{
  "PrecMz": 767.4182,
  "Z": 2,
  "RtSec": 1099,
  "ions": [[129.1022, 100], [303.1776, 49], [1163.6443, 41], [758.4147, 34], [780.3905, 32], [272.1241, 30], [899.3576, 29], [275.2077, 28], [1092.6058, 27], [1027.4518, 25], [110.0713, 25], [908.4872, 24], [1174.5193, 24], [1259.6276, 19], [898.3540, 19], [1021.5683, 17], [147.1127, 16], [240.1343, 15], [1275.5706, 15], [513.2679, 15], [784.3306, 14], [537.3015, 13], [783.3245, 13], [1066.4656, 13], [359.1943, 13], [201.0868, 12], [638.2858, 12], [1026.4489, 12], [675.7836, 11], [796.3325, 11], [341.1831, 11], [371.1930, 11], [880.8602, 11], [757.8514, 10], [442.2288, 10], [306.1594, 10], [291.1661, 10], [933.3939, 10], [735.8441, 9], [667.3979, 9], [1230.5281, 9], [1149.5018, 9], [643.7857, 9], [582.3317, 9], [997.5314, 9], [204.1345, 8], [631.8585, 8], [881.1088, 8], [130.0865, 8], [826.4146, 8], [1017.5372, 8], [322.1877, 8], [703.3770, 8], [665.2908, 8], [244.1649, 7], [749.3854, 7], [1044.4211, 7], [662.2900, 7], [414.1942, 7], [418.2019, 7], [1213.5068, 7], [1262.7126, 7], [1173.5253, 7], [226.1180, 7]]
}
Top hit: EAAVAALKGADFDKK
Est. probability: 98%
Formula: C68H112N18O22; Calculated monoisotopic mass: 1532.8199 Da; Mass error: +1.3 ppm; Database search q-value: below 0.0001; Source protein: Methylmalonyl-CoA mutase (Amuc_1984, B2UNS9); Location: 27-41; Residues whose order the peaks leave open: E1-A2, G9-D11, F12-D13
Assignments: 129.1022: y1-H2O, 130.0865: y1-NH3, 147.1127: y1, 201.0868: b2, 272.1241: b3, 275.2077: y2, 371.1930: b4, 442.2288: b5, 513.2679: b6, 537.3015: y4, 631.8585: y12++, 758.4147: precursor-H2O++, 780.3905: y7, 908.4872: y8, 997.5314: b11, 1021.5683: y9, 1092.6058: y10, 1163.6443: y11, 1259.6276: b13, 1262.7126: y12
Further peaks fit a co-eluting peptide: GSITFKDSYDDQR, charge 2, m/z 766.35; its peaks: 303.1776: y2, 359.1943: b4, 418.2019: y3, 749.3854: b7, 783.3245: y6, 898.3540: y7, 1026.4489: y8, 1173.5253: y9

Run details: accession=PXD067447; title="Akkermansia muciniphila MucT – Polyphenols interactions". This sample is of Akkermansia muciniphila ATCC BAA-835 origin. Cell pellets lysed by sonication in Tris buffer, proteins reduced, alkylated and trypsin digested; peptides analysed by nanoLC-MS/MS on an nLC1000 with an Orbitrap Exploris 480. Conditions of this sample: strain: MucT (ATCC BAA-835); material: cells; medium: basal medium; treatment: vehicle control; time: 21 h. The digesting enzyme was trypsin. Setup: Orbitrap Exploris 480, HCD.